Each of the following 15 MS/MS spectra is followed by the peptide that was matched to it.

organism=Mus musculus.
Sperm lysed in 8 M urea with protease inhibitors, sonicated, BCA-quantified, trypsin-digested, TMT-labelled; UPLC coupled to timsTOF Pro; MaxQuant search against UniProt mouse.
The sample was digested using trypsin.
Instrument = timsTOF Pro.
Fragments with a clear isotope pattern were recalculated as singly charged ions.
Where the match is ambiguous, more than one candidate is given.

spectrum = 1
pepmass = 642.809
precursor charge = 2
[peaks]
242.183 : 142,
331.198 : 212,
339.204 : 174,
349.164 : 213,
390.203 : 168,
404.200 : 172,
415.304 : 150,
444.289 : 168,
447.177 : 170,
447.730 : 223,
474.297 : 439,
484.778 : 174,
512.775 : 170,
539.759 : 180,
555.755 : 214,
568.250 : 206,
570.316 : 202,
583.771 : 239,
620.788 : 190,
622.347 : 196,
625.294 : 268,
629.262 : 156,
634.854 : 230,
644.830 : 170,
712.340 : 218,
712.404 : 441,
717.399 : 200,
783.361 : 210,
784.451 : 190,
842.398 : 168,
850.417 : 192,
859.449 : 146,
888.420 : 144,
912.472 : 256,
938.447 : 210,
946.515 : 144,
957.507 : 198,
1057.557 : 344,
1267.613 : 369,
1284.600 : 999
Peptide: EENEATHSVLR
Confidence: high, 90%
Calculated monoisotopic mass: 1283.6106 Da | Measured neutral mass: 1283.603 Da
Annotated peaks:
y4 474.30
b10++ 555.76
y6 712.40
y8 912.47

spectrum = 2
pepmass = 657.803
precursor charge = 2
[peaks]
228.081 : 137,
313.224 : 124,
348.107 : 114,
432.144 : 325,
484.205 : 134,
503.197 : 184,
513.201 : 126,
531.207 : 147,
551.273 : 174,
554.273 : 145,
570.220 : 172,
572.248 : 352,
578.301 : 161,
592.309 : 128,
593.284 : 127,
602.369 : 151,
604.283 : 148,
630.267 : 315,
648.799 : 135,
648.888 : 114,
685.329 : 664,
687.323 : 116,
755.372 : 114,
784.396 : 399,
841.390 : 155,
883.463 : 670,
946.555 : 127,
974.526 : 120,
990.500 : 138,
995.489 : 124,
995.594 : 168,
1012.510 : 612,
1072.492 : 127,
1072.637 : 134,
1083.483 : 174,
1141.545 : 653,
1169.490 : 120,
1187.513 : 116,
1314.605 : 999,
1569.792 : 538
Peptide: (+42.01)-MEEKLTC(+57.02)SFK
Confidence: high, 90%
Calculated monoisotopic mass: 1313.5996 Da | Measured neutral mass: 1313.591 Da
Annotated peaks:
b3 432.14
precursor-H2O++ 648.80
y6 755.37
y7 883.46
y8-NH3 995.49
y8 1012.51
y9 1141.55
precursor 1314.61

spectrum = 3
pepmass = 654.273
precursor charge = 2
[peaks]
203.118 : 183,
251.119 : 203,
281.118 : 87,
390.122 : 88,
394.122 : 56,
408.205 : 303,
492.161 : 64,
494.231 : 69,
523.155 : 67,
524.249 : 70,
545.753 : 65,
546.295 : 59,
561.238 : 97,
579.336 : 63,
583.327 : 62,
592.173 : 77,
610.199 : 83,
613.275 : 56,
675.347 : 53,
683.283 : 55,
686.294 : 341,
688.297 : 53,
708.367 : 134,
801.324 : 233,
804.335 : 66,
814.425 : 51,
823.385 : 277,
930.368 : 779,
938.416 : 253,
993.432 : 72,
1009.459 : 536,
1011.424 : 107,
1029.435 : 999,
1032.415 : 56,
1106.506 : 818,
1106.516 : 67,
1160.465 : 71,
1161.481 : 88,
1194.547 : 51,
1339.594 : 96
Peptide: FMVEDYDSSSK
Confidence: very high, 99%
Calculated monoisotopic mass: 1306.5387 Da | Measured neutral mass: 1306.531 Da
Annotated peaks:
a2 251.12
int DYD 394.12
y4 408.21
y6 686.29
y7 801.32
y8 930.37
y9-H2O 1011.42
y9 1029.44
y10 1160.47

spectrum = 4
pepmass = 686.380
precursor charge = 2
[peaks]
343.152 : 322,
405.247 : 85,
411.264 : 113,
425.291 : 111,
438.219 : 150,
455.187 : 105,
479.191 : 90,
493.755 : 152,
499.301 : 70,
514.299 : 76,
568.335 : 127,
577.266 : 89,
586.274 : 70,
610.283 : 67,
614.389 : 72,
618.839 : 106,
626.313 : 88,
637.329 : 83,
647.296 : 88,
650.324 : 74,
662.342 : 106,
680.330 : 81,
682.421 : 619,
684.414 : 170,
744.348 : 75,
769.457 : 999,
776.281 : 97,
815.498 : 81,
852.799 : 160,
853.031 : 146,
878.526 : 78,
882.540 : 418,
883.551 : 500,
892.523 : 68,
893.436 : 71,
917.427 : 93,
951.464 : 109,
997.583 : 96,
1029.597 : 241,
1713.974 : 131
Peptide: DLNFLSPISLPR
Confidence: high, 90%
Calculated monoisotopic mass: 1370.7558 Da | Measured neutral mass: 1370.745 Da
Annotated peaks:
y5-NH3 568.34
y6 682.42
y7 769.46
y8 882.54
y9 1029.60

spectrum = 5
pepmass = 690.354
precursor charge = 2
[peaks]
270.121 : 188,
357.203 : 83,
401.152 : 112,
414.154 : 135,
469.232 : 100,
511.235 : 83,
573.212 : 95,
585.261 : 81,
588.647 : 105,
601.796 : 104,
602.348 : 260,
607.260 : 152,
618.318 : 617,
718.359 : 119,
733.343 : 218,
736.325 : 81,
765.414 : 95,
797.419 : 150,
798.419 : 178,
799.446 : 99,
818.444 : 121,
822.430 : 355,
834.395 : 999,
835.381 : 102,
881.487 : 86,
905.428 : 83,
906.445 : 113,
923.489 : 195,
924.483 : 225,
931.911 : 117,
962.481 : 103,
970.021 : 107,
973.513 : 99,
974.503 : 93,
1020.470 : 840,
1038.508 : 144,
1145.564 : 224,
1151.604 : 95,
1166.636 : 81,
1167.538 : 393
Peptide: EVIDTGYGILDGK
Confidence: very high, 99%
Calculated monoisotopic mass: 1378.6980 Da | Measured neutral mass: 1378.693 Da
Annotated peaks:
y6 602.35
y7 765.41
y8 822.43
b8 835.38
y9-NH3 906.45
y9 923.49
y10 1038.51
y11 1151.60

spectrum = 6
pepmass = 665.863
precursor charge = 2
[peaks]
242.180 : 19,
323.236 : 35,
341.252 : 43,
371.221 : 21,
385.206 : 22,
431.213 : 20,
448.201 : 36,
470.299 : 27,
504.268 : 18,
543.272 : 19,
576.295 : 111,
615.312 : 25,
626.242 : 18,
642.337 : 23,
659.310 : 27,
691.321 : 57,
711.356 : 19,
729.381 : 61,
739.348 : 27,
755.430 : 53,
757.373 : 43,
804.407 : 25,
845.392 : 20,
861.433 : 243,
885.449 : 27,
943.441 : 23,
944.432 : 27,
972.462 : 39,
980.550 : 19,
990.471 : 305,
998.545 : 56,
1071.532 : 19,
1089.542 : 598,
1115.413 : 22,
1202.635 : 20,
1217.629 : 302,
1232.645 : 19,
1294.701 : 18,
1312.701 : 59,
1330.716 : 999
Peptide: LKVEGLDKDGEK
Confidence: very high, 99%
Calculated monoisotopic mass: 1329.7140 Da | Measured neutral mass: 1329.711 Da
Annotated peaks:
b2 242.18
b3 341.25
y8++ 431.21
y4 448.20
b4 470.30
y5 576.30
y6 691.32
b7 755.43
y7 804.41
y8 861.43
y9-H2O 972.46
b9-H2O 980.55
y9 990.47
b9 998.55
y10-H2O 1071.53
y10 1089.54
y11 1217.63
precursor 1330.72

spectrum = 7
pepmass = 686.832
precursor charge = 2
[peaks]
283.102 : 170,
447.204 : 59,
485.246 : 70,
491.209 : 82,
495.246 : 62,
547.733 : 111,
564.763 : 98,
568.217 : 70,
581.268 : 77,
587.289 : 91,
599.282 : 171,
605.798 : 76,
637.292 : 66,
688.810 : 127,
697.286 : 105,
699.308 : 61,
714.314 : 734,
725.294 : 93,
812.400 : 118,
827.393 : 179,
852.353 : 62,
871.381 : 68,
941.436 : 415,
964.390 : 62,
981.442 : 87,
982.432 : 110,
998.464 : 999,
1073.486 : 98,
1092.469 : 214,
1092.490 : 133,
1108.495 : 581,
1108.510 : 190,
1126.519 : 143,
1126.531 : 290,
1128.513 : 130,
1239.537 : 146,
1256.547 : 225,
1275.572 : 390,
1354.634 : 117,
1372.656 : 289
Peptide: VFQGNLDNNSHK
Confidence: very high, 99%
Calculated monoisotopic mass: 1371.6531 Da | Measured neutral mass: 1371.649 Da
Annotated peaks:
y4 485.25
y5-H2O 581.27
y5 599.28
y11++ 637.29
y6-NH3 697.29
y6 714.31
y7 827.39
b8-NH3 871.38
y8 941.44
y9-NH3 981.44
y9 998.46
y10-H2O 1108.51
y10 1126.52
y11-NH3 1256.55
precursor 1372.66

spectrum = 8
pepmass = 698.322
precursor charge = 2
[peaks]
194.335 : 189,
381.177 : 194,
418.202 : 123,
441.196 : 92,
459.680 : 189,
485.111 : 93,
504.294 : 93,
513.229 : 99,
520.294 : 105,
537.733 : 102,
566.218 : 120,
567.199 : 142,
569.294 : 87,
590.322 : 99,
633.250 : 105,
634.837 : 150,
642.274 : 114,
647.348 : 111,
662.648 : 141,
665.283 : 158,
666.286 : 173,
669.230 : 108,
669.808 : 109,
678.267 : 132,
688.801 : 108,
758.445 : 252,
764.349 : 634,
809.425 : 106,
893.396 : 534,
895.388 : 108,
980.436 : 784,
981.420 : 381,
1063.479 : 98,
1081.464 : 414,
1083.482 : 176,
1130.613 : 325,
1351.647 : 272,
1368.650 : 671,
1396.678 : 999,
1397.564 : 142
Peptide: SNLTSEVVAC(+57.02)C(+57.02)R
Confidence: very high, 99%
Calculated monoisotopic mass: 1394.6282 Da | Measured neutral mass: 1394.629 Da
Annotated peaks:
y4 566.22
y5 665.28
y6 764.35
y7 893.40
y8 980.44
y9-H2O 1063.48
y9 1081.46

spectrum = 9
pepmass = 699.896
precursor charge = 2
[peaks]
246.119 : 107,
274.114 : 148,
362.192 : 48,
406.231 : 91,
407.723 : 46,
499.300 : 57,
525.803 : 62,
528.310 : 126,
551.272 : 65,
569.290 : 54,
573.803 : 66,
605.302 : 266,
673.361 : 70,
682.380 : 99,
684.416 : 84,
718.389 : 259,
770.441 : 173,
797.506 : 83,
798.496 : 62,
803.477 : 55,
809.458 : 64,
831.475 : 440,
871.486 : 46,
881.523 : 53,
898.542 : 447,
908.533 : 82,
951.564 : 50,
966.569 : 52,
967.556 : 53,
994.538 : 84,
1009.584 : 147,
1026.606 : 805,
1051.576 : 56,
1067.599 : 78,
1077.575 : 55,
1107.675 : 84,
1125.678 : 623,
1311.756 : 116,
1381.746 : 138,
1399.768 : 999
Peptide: SWVQTLRPVNAK
Confidence: very high, 99%
Calculated monoisotopic mass: 1397.7779 Da | Measured neutral mass: 1397.777 Da
Annotated peaks:
a2 246.12
b2 274.11
int QTLR 499.30
y5 528.31
y6 684.42
y7 797.51
b7 871.49
y8-NH3 881.52
y8 898.54
y9-NH3 1009.58
y9 1026.61
b9 1067.60
y10-H2O 1107.68
y10 1125.68
y11 1311.76

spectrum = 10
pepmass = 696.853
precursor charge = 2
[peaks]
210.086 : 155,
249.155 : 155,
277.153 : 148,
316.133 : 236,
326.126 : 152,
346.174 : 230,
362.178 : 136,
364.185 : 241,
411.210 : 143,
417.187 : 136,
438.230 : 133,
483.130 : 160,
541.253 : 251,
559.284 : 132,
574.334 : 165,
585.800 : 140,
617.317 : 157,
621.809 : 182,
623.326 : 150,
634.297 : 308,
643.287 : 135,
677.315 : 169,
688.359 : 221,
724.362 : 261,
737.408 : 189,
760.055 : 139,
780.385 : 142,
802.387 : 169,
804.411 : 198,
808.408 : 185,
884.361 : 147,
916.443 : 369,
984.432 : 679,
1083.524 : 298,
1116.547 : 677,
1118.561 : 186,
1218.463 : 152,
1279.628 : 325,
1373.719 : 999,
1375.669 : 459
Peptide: LYSLNDPTLNDK
Confidence: high, 90%
Calculated monoisotopic mass: 1391.6933 Da | Measured neutral mass: 1391.691 Da
Annotated peaks:
a2 249.16
b2 277.15
b3-H2O 346.17
b3 364.19
y7 802.39
y8 916.44
y10 1116.55
y11 1279.63

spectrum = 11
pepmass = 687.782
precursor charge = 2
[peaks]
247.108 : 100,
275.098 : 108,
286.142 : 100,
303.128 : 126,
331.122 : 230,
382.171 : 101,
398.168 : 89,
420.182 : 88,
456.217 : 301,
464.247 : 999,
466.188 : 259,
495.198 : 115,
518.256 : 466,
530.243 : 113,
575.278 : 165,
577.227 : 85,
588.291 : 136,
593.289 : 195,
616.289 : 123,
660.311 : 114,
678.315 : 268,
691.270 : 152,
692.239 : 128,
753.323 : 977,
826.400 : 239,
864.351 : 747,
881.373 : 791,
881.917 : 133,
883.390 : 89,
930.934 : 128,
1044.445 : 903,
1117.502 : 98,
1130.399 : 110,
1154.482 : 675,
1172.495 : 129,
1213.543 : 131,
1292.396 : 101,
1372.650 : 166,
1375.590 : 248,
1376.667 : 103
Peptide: SDQYQC(+57.02)EPYGK
Confidence: very high, 99%
Calculated monoisotopic mass: 1373.5558 Da | Measured neutral mass: 1373.549 Da
Annotated peaks:
a3 303.13
b3 331.12
int QYQ 420.18
y4 464.25
y5-H2O 575.28
y5 593.29
y6 753.32
y7-NH3 864.35
y7 881.37
y8 1044.45
y9-H2O 1154.48
y9 1172.50

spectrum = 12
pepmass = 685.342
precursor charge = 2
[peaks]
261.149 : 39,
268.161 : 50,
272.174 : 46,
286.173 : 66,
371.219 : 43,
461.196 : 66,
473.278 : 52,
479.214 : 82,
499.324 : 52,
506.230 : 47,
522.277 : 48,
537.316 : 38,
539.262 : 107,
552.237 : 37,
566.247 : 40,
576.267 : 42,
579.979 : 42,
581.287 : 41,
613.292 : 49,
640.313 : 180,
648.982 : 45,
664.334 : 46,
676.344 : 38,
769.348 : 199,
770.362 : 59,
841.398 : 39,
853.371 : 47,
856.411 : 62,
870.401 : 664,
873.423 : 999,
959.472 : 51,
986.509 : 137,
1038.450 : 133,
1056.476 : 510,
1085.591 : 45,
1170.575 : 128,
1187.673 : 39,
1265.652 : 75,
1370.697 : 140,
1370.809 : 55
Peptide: SLLWTETFMNK
Confidence: very high, 99%
Calculated monoisotopic mass: 1368.6748 Da | Measured neutral mass: 1368.669 Da
Annotated peaks:
int TETF 479.21
y4 539.26
y5 640.31
precursor-H2O++ 676.34
y6 769.35
y7-NH3 853.37
y7 870.40
y8 1056.48

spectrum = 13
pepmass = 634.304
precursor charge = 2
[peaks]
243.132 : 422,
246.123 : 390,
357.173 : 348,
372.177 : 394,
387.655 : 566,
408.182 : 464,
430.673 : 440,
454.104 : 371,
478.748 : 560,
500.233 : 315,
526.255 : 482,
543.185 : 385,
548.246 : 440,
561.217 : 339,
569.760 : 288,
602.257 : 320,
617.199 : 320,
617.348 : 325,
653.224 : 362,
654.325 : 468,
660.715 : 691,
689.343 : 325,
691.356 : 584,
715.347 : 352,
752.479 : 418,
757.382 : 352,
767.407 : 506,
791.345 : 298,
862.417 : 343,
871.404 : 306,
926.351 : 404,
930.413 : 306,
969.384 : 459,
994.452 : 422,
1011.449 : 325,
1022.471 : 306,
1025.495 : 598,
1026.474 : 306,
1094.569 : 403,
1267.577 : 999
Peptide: LEEEIQYTSR
Confidence: high, 90%
Calculated monoisotopic mass: 1266.6092 Da | Measured neutral mass: 1266.593 Da
Annotated peaks:
b2 243.13
b3 372.18
y4 526.26
y5 654.33
y6 767.41
y8 1025.50

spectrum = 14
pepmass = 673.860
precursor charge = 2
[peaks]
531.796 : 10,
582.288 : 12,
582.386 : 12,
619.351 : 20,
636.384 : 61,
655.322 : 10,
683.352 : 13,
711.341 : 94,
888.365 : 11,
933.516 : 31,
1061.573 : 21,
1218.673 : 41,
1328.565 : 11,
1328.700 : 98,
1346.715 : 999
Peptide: ERQPAEPPGPLR
Confidence: high, 90%
Calculated monoisotopic mass: 1345.7102 Da | Measured neutral mass: 1345.705 Da
Annotated peaks:
y6-NH3 619.35
y6 636.38
b6 711.34
y9 933.52
y10 1061.57
precursor 1346.72

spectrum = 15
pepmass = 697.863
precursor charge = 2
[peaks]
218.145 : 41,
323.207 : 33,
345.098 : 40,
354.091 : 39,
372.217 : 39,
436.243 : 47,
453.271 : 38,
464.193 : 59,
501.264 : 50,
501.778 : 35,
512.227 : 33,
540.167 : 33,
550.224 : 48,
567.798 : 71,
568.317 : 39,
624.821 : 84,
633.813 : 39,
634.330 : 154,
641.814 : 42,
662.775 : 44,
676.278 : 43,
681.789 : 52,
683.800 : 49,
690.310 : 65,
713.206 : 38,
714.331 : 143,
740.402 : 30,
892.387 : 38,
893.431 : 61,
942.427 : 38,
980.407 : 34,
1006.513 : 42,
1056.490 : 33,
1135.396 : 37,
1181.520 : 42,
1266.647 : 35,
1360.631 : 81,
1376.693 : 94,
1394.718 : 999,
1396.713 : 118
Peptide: KPLNIDHLSDDK
Confidence: high, 90%
Calculated monoisotopic mass: 1393.7201 Da | Measured neutral mass: 1393.711 Da
Annotated peaks:
b4-NH3 436.24
b4 453.27
y4 464.19
b9-NH3++ 501.26
b11++ 624.82
y11++ 633.81
y6 714.33
y8 942.43
y9 1056.49
y11 1266.65
precursor 1394.72